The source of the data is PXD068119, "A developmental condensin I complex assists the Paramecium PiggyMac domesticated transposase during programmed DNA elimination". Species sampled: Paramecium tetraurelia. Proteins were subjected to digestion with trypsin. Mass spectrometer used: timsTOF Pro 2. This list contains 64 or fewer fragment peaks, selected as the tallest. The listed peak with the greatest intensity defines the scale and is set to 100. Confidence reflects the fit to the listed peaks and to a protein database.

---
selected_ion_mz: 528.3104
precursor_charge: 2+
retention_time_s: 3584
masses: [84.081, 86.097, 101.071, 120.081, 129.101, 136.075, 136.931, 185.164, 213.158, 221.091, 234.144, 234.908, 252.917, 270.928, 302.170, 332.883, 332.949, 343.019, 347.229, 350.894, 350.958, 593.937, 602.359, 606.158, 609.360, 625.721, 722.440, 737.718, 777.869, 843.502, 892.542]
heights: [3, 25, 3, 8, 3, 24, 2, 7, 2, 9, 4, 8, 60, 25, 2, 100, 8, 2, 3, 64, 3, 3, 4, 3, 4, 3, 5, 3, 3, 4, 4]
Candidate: YGLIYVISK [very strong]
Mods: none; Calculated monoisotopic mass: 1054.6063 Da; Precursor error: -0.0 ppm; Share of listed intensity explained: 21%; Backbone bonds with an ion: 6 of 8; Observed mass: 1054.606 Da
Peak assignments: 86.097 Imm-L/I; 136.075 Imm-Y; 221.091 b2; 722.440 y6; 609.360 y5; 892.542 y8; 234.144 y2; 84.081 Imm-K-NH3; 347.229 y3; 129.101 y1-H2O